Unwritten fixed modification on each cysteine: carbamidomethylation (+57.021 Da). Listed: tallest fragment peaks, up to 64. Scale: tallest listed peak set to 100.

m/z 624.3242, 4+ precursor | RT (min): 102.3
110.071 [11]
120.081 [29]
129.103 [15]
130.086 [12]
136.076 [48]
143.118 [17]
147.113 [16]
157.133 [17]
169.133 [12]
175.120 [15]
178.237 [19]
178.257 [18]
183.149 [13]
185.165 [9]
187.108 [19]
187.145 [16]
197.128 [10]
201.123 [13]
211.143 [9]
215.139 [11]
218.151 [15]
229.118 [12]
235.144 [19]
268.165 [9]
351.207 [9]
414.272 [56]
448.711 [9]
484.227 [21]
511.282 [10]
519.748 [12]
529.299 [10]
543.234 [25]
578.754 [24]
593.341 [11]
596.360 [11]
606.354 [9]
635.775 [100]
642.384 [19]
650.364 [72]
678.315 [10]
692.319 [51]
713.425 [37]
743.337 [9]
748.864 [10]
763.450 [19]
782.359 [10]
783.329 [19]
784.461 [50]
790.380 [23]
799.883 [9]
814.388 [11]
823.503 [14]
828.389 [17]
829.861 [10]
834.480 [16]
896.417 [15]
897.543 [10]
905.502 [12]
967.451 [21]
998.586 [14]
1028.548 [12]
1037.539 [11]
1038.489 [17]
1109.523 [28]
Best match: MNFHFHEAAANLLTIAALDPVAK [strong, 90%]
Modified residues: none
Precursor error: -6.5 ppm
Cleavages seen: 13 of 22
Observed mass: 2493.268 Da
Residues whose order the peaks leave open: M1-A9, P20-V21
Fragment matches:
147.113 y_1 +K
218.151 y_2 +A
414.272 y_4 +PV
529.299 y_5 +D
642.384 y_6 +L
713.425 y_7 +A
784.461 y_8 +A
897.543 y_9 +I
998.586 y_10 +T
543.234 b_9^2
578.754 b_10^2 +A
635.775 b_11^2 +N
692.319 b_12^2 +L
748.864 b_13^2 +L
129.103 y_1-H2O
130.086 y_1-NH3
201.123 y_2-NH3
511.282 y_5-H2O
790.380 b_14-H2O^2
169.133 int(PV-CO)
187.145 int(LT-CO)
197.128 int(PV)
215.139 int(LT)
229.118 int(LD)
268.165 int(PVA)
110.071 H immonium
120.081 F immonium

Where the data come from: The sample was prepared from Moorella thermoacetica ATCC 39073. Sample conditions: strain: ATCC 39073. The proteins had been digested by trypsin. The fragmentation method was HCD, and the measurements were made on Orbitrap Fusion Lumos.